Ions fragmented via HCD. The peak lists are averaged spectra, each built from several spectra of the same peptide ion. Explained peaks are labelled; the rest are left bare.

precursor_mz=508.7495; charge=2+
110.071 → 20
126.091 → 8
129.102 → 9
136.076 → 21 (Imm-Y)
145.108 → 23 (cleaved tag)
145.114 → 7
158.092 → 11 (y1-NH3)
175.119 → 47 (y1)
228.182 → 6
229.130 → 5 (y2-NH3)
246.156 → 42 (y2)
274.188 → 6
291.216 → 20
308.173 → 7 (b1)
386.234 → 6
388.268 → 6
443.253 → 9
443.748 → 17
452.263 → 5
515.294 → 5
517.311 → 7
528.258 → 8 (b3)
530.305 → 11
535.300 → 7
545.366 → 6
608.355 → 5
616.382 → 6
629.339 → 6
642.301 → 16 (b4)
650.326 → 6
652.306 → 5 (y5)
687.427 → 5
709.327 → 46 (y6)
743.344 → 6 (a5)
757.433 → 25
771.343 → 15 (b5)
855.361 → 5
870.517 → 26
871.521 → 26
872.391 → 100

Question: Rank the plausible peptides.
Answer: {"[+144.1021]-YGYNEAR": "99%"}

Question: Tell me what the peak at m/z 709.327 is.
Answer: The m/z 709.327 peak is y6, meaning the last 6 residues (GYNEAR), charge 1+.